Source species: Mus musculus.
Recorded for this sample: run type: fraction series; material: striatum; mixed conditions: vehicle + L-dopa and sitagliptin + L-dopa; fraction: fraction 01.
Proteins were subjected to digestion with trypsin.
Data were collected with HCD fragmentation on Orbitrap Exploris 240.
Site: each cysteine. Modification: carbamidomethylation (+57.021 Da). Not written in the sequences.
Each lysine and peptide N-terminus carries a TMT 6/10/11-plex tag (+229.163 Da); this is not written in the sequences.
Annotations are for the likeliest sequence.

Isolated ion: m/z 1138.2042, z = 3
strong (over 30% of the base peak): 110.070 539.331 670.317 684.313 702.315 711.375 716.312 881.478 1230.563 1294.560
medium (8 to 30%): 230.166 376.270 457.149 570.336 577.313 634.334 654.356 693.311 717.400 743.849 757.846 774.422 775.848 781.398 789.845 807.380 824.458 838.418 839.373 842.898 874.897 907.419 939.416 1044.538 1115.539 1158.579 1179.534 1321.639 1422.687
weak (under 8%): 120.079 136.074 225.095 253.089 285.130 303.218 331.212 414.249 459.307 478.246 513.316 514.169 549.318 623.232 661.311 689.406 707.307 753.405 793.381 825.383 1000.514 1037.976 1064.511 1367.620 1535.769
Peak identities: 376.270 (y1 +K); 539.331 (y2 +Y); 654.356 (y3 +D); 711.375 (y4 +G); 824.458 (y5 +I); 881.478 (y6 +G); 1044.538 (y7 +Y); 1158.579 (y8 +N); 1321.639 (y9 +Y); 1422.687 (y10 +T); 1535.769 (y11 +L); 331.212 (b1 +T); 478.246 (b2 +M[Oxidation]); 577.313 (b3 +V); 634.334 (b4 +G); 781.398 (b5 +F); 838.418 (b6 +G); 1064.511 (b8 +PE); 1179.534 (b9 +D); 1294.560 (b10 +D); 716.312 (b11^2+ +H); 789.845 (b12^2+ +F); 839.373 (b13^2+ +V); 874.897 (b14^2+ +A); 939.416 (b15^2+ +E); 1230.563 (y19-H2O^2+); 414.249 (b2-CH4SO); 513.316 (b3-CH4SO); 570.336 (b4-CH4SO); 717.400 (b5-CH4SO); 774.422 (b6-CH4SO); 1000.514 (b8-CH4SO); 1115.539 (b9-CH4SO); 1367.620 (b11-CH4SO); 707.307 (b11-H2O^2+); 303.218 (a1); 549.318 (a3); 753.405 (a5); 225.095 (int DH-CO); 253.089 (int DH); 285.130 (int HF); 457.149 (int PEDD); 110.070 (imm(H)); 120.079 (imm(F)); 136.074 (imm(Y)); 230.166 (cleaved tag)
Putative peptide: TM[Oxidation]VGFGPEDDHFVAELTYNYGIGDYK
Certainty: very strong
Mods: oxidation on M2 | Chemical formula: C150[13C]8H228N32[15N]2O48S | Precursor mass error: -13.7 ppm | From protein: Glyoxalase domain-containing protein 4 (Glod4, Q9CPV4) | Organism: Mus musculus | Residues the ladder does not order: P7-E8